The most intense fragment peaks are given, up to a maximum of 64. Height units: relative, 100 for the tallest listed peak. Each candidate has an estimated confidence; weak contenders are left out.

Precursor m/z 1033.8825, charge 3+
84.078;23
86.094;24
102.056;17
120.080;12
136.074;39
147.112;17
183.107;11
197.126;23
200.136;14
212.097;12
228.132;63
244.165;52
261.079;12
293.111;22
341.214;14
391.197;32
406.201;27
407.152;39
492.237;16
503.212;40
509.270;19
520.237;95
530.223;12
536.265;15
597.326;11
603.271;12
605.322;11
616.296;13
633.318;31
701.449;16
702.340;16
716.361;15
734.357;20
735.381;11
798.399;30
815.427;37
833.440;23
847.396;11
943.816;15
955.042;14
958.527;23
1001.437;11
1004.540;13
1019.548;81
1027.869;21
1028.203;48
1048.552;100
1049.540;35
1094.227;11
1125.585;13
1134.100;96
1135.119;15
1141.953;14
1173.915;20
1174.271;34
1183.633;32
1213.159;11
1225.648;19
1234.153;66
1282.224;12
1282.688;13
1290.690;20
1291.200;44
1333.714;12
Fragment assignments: L/I immonium = 86.094, E immonium = 102.056, Y immonium = 136.074, y(1) = 147.112, int PV = 197.126, a(2) = 200.136, b(2) = 228.132, y(2) = 244.165, int YE = 293.111, b(3) = 391.197, int NYE = 407.152, b(4)-NH3 = 503.212, b(4) = 520.237, y(4) = 536.265, b(5)-NH3 = 616.296, b(5) = 633.318, b(6)-H2O = 716.361, b(7)-H2O = 815.427, b(7) = 833.440, b(8) = 1004.540, precursor-H2O³⁺ = 1027.869, precursor-NH3³⁺ = 1028.203, y(19)²⁺ = 1048.552, y(20)-NH3²⁺ = 1125.585, y(20)²⁺ = 1134.100, y(21)²⁺ = 1183.633, y(22)-NH3²⁺ = 1225.648, y(22)²⁺ = 1234.153, b(23)²⁺ = 1282.688, y(23)²⁺ = 1290.690, y(23)²⁺ M+1 = 1291.200
Leading candidate: LNYELTVK[Carbamyl]PVILGLETDHSVVAEYEPK [tentative]

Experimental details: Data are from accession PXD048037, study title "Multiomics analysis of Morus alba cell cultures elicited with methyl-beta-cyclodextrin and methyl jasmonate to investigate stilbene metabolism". The sample was taken from Morus alba. Sample conditions: material: suspension culture cells; extract: total protein, phenol extraction, tryptic digest. For digestion, trypsin was used. The measurements used 6550 iFunnel Q-TOF LC/MS as the mass spectrometer and CID for fragmentation.